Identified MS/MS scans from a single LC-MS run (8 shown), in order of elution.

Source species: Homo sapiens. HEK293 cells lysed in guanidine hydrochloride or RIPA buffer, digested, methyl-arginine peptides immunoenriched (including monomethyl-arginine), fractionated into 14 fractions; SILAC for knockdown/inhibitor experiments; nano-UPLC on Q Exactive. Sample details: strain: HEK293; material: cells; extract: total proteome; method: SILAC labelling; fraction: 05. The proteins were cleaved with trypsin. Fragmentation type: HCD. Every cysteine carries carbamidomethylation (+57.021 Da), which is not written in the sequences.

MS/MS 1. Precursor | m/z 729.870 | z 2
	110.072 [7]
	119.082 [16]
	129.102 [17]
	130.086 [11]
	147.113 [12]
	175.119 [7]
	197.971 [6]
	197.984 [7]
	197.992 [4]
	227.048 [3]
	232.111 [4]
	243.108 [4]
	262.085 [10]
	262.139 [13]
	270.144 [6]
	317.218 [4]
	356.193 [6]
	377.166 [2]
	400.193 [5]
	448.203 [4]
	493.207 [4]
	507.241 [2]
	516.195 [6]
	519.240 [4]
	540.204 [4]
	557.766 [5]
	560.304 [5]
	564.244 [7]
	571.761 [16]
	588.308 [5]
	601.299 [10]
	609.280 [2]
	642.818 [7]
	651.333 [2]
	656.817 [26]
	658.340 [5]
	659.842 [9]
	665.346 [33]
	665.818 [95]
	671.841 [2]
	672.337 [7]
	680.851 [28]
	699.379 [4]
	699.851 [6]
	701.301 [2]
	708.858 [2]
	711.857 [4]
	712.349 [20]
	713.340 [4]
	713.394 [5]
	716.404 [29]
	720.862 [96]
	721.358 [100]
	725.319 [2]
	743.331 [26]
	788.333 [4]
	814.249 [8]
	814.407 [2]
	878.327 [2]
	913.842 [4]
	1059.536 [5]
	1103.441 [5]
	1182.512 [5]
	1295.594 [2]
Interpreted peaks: y(1) (147.113); y(3) (317.218); y(5) (560.304); y(6) (716.404); y(9) (1059.536); y(11)^2 (665.346); b(3) (400.193); b(6) (743.331); b(8)^2 (507.241); b(9)^2 (571.761); b(11)^2 (656.817); y(1)-H2O (129.102); y(1)-NH3 (130.086); y(6)-NH3 (699.379); y(7)-NH3 (814.407); b(6)-H2O (725.319); b(10)-NH3 (1182.512); b(11)-NH3 (1295.594); precursor-H2O^2 (720.862); precursor-NH3^2 (721.358)
Top hit: ENREVDRNEGLK (99%)
Bond coverage: 7 of 11; Observed mass: 1457.725 Da; Stretches of unproven order: N2-R3, E4-D6, G10-L11

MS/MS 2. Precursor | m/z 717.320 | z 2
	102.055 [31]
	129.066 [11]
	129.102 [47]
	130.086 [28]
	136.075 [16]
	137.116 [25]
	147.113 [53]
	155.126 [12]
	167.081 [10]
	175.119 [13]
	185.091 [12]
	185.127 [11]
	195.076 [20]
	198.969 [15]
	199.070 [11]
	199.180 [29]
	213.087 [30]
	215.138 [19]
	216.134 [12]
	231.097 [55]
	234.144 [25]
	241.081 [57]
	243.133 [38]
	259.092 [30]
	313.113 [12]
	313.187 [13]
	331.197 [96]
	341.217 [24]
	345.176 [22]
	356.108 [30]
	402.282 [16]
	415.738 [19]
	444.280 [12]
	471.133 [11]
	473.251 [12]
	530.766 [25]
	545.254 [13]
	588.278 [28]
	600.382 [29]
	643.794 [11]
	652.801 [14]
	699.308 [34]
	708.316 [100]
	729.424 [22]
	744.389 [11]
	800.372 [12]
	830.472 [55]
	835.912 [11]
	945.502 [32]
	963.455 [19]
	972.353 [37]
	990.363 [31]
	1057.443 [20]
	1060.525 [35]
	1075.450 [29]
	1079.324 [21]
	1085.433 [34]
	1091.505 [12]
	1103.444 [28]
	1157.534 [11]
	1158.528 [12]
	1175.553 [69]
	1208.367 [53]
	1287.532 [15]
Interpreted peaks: y(1) (147.113); y(2) (234.144); y(3) (331.197); y(4) (444.280); y(5) (600.382); y(6) (729.424); y(7) (830.472); y(7)^2 (415.738); y(8) (945.502); y(8)^2 (473.251); y(9) (1060.525); y(9)^2 (530.766); y(10) (1175.553); y(10)^2 (588.278); y(11)^2 (652.801); b(2) (259.092); b(8) (990.363); b(9) (1103.444); b(11) (1287.532); y(1)-H2O (129.102); y(1)-NH3 (130.086); y(2)-H2O (216.134); y(3)-H2O (313.187); y(10)-H2O (1157.534); y(10)-NH3 (1158.528); y(11)-H2O^2 (643.794); b(2)-H2O (241.081); b(3)-H2O (356.108); b(4)-H2O (471.133); b(8)-H2O (972.353); b(9)-H2O (1085.433); a(1) (102.055); a(2) (231.097); a(9) (1075.450); precursor-H2O^2 (708.316); PS-H2O internal (167.081); PS internal (185.091)
Top hit: EEDDDTERLPSK (99%)
Bond coverage: 11 of 11; Observed mass: 1432.625 Da; Stretches of unproven order: none

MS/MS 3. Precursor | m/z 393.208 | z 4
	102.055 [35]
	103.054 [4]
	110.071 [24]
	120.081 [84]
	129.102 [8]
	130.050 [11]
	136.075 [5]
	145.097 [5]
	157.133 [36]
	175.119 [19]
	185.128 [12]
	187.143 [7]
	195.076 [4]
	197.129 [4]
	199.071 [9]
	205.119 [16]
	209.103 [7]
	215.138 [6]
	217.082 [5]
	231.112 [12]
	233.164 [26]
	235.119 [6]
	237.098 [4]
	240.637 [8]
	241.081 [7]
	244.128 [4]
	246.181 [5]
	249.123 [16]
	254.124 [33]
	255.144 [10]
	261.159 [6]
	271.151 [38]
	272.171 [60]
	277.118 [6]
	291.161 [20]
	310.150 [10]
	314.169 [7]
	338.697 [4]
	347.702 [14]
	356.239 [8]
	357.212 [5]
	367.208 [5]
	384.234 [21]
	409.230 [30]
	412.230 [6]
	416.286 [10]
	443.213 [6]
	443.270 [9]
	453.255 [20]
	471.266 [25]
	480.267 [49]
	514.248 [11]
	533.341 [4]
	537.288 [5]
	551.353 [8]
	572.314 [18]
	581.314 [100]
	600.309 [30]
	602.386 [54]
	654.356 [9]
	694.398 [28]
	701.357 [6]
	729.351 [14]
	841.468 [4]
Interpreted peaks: y(1) (175.119); y(2) (272.171); y(3) (409.230); y(3)^2 (205.119); y(4) (480.267); y(4)^2 (240.637); y(5) (581.314); y(5)^2 (291.161); y(6) (694.398); y(6)^2 (347.702); y(7) (841.468); b(2) (271.151); b(3) (384.234); b(4) (471.266); b(5) (600.309); b(6) (729.351); y(2)-NH3 (255.144); y(6)-H2O^2 (338.697); y(7)-H2O^2 (412.230); b(2)-NH3 (254.124); b(3)-NH3 (367.208); b(4)-H2O (453.255); a(3) (356.239); a(4) (443.270); a(5) (572.314); a(6) (701.357); LT-CO internal (187.143); LT-H2O internal (197.129); SE-H2O internal (199.071); AH internal (209.103); LT internal (215.138); SE internal (217.082); FL-CO internal (233.164); HP internal (235.119); EF-CO internal (249.123); FL internal (261.159); EF internal (277.118); TAH internal (310.150); imm(E) (102.055); imm(H) (110.071); imm(F) (120.081)
Top hit: NRLSEEFLTAHPR (99%)
Bond coverage: 11 of 12; Observed mass: 1568.803 Da; Stretches of unproven order: N1-R2

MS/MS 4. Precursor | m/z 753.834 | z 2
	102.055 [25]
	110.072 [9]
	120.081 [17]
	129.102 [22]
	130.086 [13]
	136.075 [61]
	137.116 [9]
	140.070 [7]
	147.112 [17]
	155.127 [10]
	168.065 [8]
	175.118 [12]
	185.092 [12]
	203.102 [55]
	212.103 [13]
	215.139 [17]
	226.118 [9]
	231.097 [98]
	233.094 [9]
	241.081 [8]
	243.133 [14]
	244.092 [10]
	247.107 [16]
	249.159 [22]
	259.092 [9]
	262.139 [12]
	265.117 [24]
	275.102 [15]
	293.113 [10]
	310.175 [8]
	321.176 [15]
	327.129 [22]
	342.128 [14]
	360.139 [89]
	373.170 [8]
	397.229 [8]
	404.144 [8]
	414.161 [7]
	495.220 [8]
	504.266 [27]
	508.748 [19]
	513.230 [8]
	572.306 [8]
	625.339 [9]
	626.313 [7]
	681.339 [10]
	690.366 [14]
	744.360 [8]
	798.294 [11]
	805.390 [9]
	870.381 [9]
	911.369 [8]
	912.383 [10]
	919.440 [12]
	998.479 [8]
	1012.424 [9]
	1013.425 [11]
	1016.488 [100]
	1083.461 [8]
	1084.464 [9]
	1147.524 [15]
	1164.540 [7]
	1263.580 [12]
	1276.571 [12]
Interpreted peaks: y(1) (147.112); y(2) (262.139); y(4) (504.266); y(6) (690.366); y(7) (805.390); y(8) (919.440); y(9) (1016.488); y(9)^2 (508.748); y(10) (1147.524); y(11) (1276.571); b(2) (231.097); b(3) (360.139); y(1)-H2O (129.102); y(1)-NH3 (130.086); y(3)-H2O (373.170); y(9)-H2O (998.479); b(3)-H2O (342.128); a(2) (203.102); PN internal (212.103); LE-CO internal (215.139); EE-H2O internal (241.081); LE internal (243.133); EE internal (259.092); PND internal (327.129); PNDS internal (414.161); PNDSV internal (513.230); PNDSVL internal (626.313); imm(E) (102.055)
Top hit: TEEMPNDSVLEN[+0.9840]K (99%)
Bond coverage: 9 of 12; Observed mass: 1505.653 Da; Stretches of unproven order: T1-E2, S8-V9, L10-E11

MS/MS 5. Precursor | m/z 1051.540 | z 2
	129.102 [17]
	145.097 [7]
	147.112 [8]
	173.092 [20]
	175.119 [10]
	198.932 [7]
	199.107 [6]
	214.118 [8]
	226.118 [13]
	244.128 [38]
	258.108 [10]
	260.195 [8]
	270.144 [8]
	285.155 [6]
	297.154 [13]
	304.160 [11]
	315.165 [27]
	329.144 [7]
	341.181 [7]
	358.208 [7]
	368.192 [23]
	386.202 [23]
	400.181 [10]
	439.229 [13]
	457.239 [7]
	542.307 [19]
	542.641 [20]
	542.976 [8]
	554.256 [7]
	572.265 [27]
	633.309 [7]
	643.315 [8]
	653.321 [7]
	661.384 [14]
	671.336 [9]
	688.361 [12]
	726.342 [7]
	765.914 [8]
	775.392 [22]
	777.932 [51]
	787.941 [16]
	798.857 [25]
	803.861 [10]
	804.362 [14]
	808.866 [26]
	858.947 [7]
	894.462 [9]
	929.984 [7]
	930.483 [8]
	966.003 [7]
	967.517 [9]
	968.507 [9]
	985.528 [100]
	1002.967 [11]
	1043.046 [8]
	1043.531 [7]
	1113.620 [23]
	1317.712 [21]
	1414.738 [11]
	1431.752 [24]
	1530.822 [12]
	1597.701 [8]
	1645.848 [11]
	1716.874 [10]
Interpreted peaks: y(1) (147.112); y(2) (260.195); y(6) (688.361); y(7) (775.392); y(9) (985.528); y(10) (1113.620); y(12) (1317.712); y(13) (1431.752); y(14) (1530.822); y(14)^2 (765.914); y(15) (1645.848); y(16) (1716.874); y(16)^2 (858.947); y(17)^2 (894.462); y(18)^2 (929.984); b(2) (173.092); b(3) (244.128); b(4) (315.165); b(5) (386.202); b(6) (457.239); b(7) (572.265); b(8) (671.336); b(15) (1414.738); y(1)-H2O (129.102); y(9)-H2O (967.517); y(9)-NH3 (968.507); b(3)-H2O (226.118); b(4)-H2O (297.154); b(5)-H2O (368.192); b(6)-H2O (439.229); b(7)-H2O (554.256); b(8)-H2O (653.321); a(2) (145.097); a(5) (358.208); VN internal (214.118); EQ internal (258.108); AAAA internal (285.155); DVN internal (329.144); ADVN internal (400.181); y(18)^2+i (930.483)
Top hit: TAAAAADVNGFKPLSGNEQLK (90%)
Bond coverage: 14 of 20; Observed mass: 2101.065 Da; Stretches of unproven order: T1-A2, G10-F11, P13-L14, G16-Q19

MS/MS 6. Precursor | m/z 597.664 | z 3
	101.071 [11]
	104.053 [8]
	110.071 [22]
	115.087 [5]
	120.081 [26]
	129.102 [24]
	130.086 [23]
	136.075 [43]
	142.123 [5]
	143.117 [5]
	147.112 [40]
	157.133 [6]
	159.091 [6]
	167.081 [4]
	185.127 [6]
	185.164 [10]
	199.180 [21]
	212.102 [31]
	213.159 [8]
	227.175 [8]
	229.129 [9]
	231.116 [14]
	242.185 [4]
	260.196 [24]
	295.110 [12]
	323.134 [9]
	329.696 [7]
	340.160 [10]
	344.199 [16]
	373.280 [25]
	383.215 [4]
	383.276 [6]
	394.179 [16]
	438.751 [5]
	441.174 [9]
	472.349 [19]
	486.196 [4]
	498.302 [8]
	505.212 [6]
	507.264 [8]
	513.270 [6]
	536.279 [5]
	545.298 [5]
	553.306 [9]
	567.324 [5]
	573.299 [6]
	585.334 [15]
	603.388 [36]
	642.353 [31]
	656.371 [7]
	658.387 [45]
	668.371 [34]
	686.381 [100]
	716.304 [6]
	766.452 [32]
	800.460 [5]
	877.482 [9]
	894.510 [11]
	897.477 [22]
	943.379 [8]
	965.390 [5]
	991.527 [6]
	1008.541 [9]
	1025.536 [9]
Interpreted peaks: y(1) (147.112); y(2) (260.196); y(3) (373.280); y(4) (472.349); y(5) (603.388); y(6) (766.452); y(7) (894.510); y(9)^2 (553.306); b(2) (227.175); b(3) (383.276); b(4) (498.302); b(5) (585.334); b(6) (686.381); b(8) (897.477); b(9) (1025.536); b(9)^2 (513.270); y(1)-H2O (129.102); y(1)-NH3 (130.086); y(2)-H2O (242.185); y(7)-NH3 (877.482); y(8)-NH3 (991.527); b(5)-H2O (567.324); b(6)-H2O (668.371); b(7)-H2O^2 (383.215); a(2) (199.180); a(6) (658.387); VL-CO internal (185.164); PN internal (212.102); VL internal (213.159); MV internal (231.116); YM internal (295.110); PNQ internal (340.160); MVL internal (344.199); YMV internal (394.179); YMVL internal (507.264); imm(Q) (101.071); imm(M) (104.053); imm(Y) (136.075)
Top hit: IIRDSTPNQYMVLIK (99%)
Bond coverage: 12 of 14; Observed mass: 1789.970 Da; Stretches of unproven order: P7-N8

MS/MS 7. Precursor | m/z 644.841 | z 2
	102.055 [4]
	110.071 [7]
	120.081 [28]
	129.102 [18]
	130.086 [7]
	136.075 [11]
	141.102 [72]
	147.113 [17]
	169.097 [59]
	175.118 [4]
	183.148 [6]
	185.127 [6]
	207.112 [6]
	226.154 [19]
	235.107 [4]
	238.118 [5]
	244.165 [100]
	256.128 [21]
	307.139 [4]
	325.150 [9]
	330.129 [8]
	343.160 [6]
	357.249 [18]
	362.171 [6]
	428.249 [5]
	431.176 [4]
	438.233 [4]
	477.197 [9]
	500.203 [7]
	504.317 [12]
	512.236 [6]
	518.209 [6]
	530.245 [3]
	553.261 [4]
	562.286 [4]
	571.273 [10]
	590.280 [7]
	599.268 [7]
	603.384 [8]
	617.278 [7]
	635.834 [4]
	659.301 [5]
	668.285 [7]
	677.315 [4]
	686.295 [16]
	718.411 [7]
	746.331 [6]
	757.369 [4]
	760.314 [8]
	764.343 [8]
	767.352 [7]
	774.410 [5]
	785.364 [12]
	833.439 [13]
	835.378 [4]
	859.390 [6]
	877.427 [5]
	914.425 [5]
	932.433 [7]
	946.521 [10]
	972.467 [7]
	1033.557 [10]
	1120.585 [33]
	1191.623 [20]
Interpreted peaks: y(1) (147.113); y(2) (244.165); y(3) (357.249); y(4) (504.317); y(5) (603.384); y(6) (718.411); y(7) (833.439); y(8) (946.521); y(9) (1033.557); y(10) (1120.585); y(11) (1191.623); b(2) (169.097); b(3) (256.128); b(4) (343.160); b(6) (571.273); b(7) (686.295); b(8) (785.364); b(9) (932.433); y(1)-H2O (129.102); y(1)-NH3 (130.086); y(2)-H2O (226.154); b(3)-H2O (238.118); b(4)-H2O (325.150); b(5)-H2O (438.233); b(6)-H2O (553.261); b(7)-H2O (668.285); b(8)-H2O (767.352); b(9)-H2O (914.425); a(2) (141.102); a(8) (757.369); precursor-H2O^2 (635.834); DDV internal (330.129); DVF internal (362.171); SLDD internal (431.176); DDVF internal (477.197); imm(F) (120.081)
Top hit: PASSLDDVFLPK (99%)
Bond coverage: 11 of 11; Observed mass: 1287.667 Da; Stretches of unproven order: none

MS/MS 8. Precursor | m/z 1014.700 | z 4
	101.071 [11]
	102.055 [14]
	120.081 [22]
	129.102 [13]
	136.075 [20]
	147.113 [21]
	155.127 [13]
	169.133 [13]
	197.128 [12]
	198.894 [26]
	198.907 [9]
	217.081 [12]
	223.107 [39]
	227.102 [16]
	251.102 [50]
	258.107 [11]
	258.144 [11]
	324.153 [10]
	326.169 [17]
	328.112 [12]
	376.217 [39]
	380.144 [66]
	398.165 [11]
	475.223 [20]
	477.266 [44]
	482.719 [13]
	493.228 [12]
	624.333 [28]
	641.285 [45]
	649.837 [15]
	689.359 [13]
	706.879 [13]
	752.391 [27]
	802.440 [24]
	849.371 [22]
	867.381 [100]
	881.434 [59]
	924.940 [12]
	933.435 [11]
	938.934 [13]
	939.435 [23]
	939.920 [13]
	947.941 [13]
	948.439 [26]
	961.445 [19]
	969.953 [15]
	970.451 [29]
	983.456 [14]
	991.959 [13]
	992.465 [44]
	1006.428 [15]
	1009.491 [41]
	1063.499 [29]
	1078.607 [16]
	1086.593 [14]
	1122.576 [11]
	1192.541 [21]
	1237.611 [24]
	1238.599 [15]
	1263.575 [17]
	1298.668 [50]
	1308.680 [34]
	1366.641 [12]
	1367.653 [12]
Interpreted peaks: y(1) (147.113); y(3) (376.217); y(4) (477.266); y(5) (624.333); y(6) (752.391); y(7) (881.434); y(8) (1009.491); y(9) (1122.576); y(10) (1237.611); y(11) (1366.641); b(5) (641.285); b(7) (867.381); b(8)^2 (482.719); b(9) (1063.499); b(10) (1192.541); b(11) (1263.575); b(18)^2 (1006.428); y(1)-H2O (129.102); y(2)-NH3 (258.144); y(8)-NH3 (992.465); b(3)-NH3 (398.165); b(7)-H2O (849.371); a(1) (102.055); PV-CO internal (169.133); PV internal (197.128); SE internal (217.081); EP internal (227.102); QE internal (258.107); PEP internal (324.153); EPV internal (326.169); imm(Q) (101.071); imm(F) (120.081); y(11)+i (1367.653)
Top hit: EREPEPEPVEANSEESDSVFSENTEDLQEQFTTQK selected as M+1 (90%)
Bond coverage: 17 of 34; Observed mass: 4054.771 Da (M+1 peak); Stretches of unproven order: E1-E5, P6-E7, N12-S18, V19-T24, T33-Q34